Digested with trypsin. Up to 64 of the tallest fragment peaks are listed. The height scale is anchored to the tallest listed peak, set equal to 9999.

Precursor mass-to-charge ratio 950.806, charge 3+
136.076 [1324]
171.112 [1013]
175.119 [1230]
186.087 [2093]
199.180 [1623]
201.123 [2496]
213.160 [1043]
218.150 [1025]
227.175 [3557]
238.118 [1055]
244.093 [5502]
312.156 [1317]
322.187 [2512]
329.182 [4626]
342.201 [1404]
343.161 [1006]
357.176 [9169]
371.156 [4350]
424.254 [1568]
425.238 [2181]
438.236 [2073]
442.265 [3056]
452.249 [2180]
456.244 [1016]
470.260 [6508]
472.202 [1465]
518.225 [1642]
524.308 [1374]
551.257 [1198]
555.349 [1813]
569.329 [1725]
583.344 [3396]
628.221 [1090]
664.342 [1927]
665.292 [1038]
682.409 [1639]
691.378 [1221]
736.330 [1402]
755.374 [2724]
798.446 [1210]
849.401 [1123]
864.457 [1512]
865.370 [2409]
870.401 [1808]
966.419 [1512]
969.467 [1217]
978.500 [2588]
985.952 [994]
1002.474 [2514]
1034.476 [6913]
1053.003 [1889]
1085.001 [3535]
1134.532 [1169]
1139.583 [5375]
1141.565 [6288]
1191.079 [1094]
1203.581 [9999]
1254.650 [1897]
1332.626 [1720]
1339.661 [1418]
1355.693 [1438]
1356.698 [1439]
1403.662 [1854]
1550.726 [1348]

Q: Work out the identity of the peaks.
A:
136.076,imm. Y
201.123,y2-NH3
218.150,y2
244.093,b3
343.161,b4
357.176,internal-TPSA
371.156,internal-PSAD
438.236,y4
456.244,b5
518.225,internal-PSADF
569.329,b6
665.292,internal-PSADFF
682.409,b7
691.378,y7-CH4SO
755.374,y7
849.401,y15²⁺
870.401,y8
969.467,y9
985.952,y18²⁺
1002.474,y19-CH4SO²⁺
1034.476,y19²⁺
1053.003,y20-CH4SO²⁺
1085.001,y20²⁺
1139.583,y11-CH4SO
1203.581,y11
1332.626,y12
1339.661,y13-CH4SO
1403.662,y13
1550.726,y14

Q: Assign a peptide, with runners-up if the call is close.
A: GADVLLITPSADFFAEPHVDGLM[Oxidation]GYAK - 99%

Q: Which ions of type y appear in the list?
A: y2, y4, y7, y8, y9, y11, y12, y13, y14, y15, y18, y19 and y20.